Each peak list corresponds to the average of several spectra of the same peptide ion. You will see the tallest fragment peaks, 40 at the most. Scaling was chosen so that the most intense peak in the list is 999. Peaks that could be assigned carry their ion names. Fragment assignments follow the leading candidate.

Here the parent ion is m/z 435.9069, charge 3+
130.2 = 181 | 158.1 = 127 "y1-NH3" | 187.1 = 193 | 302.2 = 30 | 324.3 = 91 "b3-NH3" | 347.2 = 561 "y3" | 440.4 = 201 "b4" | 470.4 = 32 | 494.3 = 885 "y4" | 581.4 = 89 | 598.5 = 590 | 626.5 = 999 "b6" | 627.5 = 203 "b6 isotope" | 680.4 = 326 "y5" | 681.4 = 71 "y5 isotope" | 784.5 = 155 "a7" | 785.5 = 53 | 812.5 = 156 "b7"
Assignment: RLAVGEWFTAR [very likely]
PTMs: none
Matched intensity: 76%
Bonds covered: 4 of 10

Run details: In terms of species, the sample is from Zea mays. The spectra were recorded with HCD fragmentation. Fragment masses are of low resolution, good to about 0.5 m/z.